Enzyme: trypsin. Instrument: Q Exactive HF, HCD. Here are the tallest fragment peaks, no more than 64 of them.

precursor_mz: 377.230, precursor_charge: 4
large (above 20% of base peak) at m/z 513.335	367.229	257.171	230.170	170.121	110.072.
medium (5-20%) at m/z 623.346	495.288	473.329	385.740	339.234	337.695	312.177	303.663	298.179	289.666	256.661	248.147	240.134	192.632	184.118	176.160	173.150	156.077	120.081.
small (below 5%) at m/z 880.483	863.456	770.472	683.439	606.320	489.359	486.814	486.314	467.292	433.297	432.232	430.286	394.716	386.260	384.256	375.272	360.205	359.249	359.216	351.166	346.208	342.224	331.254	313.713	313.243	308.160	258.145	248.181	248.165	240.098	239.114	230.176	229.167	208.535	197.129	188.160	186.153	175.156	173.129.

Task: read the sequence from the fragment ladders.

With m/z 377.230 and charge 4+, the precursor has a neutral mass of 1504.891 Da.

Starting from water plus a proton (19.018), the y series reads from the C-terminus:
y2 513.335: +494.317 = a gap, perhaps H + K(+229.16)
y4 683.439: +170.104 = a gap, perhaps A + V, or G + L/I
y5 770.472: +87.033 = S
From the last y ion to the whole peptide (MH+): 735.43 = a gap of unknown composition

The b ions, taken from the N-terminus, build up from a proton (1.007):
b1 367.229: +366.222 = H with the terminal +229.16
b2 495.288: +128.059 = Q
b3 623.346: +128.058 = Q
b ion 880.483: +257.137 = a gap, perhaps R + T
Delta (MH+ - H2O - last b): 607.40 = a gap of unknown composition

Given the precursor mass, the b ion at 623.346 and the y ion at 770.472 break bonds that are 113.09 apart: L/I
Given the precursor mass, the b ion at 880.483 and the y ion at 683.439 break bonds that are 57.02 apart: G
Given the precursor mass, the b ion at 880.483 and the y ion at 513.335 break bonds that are 113.09 apart: L/I

So far the sequence reads (+229.16)-HQQLSGL[494.317], with masses in place of the unread parts. Read L as L or I.

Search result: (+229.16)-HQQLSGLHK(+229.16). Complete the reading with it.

- HK(+229.16): calculated 494.317, observed 494.317
The peptide's calculated mass is 1504.888 Da.

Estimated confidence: confident, 99%
Annotated peaks: 513.335 (y2 +HK(+229.16)) | 257.171 (y2++) | 313.713 (y3++ +L) | 683.439 (y4 +G) | 342.224 (y4++) | 770.472 (y5 +S) | 385.740 (y5++) | 367.229 (b1 +(+229.16)-H) | 184.118 (b1++) | 495.288 (b2 +Q) | 248.147 (b2++) | 623.346 (b3 +Q) | 312.177 (b3++) | 880.483 (b6 +LSG) | 359.249 (y1-NH3) | 606.320 (b3-NH3) | 303.663 (b3-NH3++) | 360.205 (b4-NH3++) | 863.456 (b6-NH3) | 432.232 (b6-NH3++) | 339.234 (a1) | 467.292 (a2) | 240.134 (internal-LSG-H2O) | 258.145 (internal-LSG) | 110.072 (Imm-H) | 230.170 (cleaved tag)